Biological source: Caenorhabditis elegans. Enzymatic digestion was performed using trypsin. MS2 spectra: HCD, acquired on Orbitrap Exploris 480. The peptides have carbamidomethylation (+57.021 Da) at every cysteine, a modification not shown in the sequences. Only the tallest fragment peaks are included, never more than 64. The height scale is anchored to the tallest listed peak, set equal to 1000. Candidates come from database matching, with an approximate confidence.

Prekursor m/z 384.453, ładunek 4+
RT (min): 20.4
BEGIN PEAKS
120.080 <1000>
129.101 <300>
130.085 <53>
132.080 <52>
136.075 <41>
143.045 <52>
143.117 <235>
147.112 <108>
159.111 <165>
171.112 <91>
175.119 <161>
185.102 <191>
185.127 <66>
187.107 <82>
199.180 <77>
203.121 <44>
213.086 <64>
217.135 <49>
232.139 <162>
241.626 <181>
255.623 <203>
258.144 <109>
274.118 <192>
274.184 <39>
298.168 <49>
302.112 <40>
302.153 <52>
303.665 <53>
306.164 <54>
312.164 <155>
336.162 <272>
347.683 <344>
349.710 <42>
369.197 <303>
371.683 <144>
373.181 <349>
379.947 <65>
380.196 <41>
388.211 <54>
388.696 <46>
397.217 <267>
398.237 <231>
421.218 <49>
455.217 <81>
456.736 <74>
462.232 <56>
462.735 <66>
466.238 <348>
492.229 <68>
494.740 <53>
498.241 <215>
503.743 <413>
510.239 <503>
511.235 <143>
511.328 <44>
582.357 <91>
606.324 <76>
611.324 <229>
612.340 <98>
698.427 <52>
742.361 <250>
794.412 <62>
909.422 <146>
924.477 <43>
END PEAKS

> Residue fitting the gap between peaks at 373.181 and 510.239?
The residue matching the gap of 137.058 is histidine (H), residue mass 137.059.

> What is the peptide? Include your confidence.
RTDHIAVMLEHGR 0.99

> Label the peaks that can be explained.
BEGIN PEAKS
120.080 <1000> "?"
129.101 <300> "?"
130.085 <53> "?"
132.080 <52> "?"
136.075 <41> "?"
143.045 <52> "?"
143.117 <235> "AV-CO internal"
147.112 <108> "?"
159.111 <165> "?"
171.112 <91> "AV internal"
175.119 <161> "y1"
185.102 <191> "y3^2"
185.127 <66> "IA internal"
187.107 <82> "?"
199.180 <77> "?"
203.121 <44> "?"
213.086 <64> "?"
217.135 <49> "?"
232.139 <162> "y2"
241.626 <181> "?"
255.623 <203> "b4^2"
258.144 <109> "?"
274.118 <192> "?"
274.184 <39> "?"
298.168 <49> "?"
302.112 <40> "?"
302.153 <52> "AVM internal"
303.665 <53> "?"
306.164 <54> "y5^2"
312.164 <155> "b5^2"
336.162 <272> "?"
347.683 <344> "b6^2"
349.710 <42> "?"
369.197 <303> "y3"
371.683 <144> "y6^2"
373.181 <349> "b3"
379.947 <65> "precursor-H2O^4"
380.196 <41> "precursor-NH3^4"
388.211 <54> "y10^3"
388.696 <46> "?"
397.217 <267> "b7^2"
398.237 <231> "?"
421.218 <49> "y7^2"
455.217 <81> "?"
456.736 <74> "y8^2"
462.232 <56> "?"
462.735 <66> "b8^2"
466.238 <348> "?"
492.229 <68> "b4-H2O"
494.740 <53> "?"
498.241 <215> "y4"
503.743 <413> "?"
510.239 <503> "b4"
511.235 <143> "?"
511.328 <44> "?"
582.357 <91> "?"
606.324 <76> "?"
611.324 <229> "y5"
612.340 <98> "?"
698.427 <52> "?"
742.361 <250> "y6"
794.412 <62> "?"
909.422 <146> "?"
924.477 <43> "?"
END PEAKS

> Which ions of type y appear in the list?
y1, y2, y3, y4, y5, y6, y7, y8 and y10.

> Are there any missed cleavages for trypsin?
1 left uncut: after R1.

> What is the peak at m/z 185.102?
m/z 185.102 is assigned as y3^2, that is, the last 3 residues (HGR), charge 2+.